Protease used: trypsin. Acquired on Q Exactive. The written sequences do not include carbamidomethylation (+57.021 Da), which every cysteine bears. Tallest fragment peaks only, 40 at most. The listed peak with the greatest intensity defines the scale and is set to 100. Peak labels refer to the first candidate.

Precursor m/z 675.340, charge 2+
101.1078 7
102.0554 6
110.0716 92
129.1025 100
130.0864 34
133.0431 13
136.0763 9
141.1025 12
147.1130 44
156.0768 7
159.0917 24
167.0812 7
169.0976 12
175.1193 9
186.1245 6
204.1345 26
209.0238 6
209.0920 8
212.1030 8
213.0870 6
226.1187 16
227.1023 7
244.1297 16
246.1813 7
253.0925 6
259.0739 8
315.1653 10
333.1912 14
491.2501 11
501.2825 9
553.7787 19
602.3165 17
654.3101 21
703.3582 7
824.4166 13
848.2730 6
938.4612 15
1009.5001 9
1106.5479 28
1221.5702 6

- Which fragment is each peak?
  147.1130: y1
204.1345: y2
491.2501: y5
654.3101: y6
824.4166: y8
938.4612: y9
1009.5001: y10
1106.5479: y11
553.7787: y11^2+
1221.5702: y12
244.1297: b2
129.1025: y1-H2O
130.0864: y1-NH3
186.1245: y2-H2O
315.1653: y3-H2O
226.1187: b2-H2O
227.1023: b2-NH3
101.1078: a1
141.1025: int(PA-CO)
169.0976: int(PA)
213.0870: int(DP)
102.0554: imm(E)
136.0763: imm(Y)

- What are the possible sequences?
  KDPANGIYSAEGK
Confidence: near certain, 99%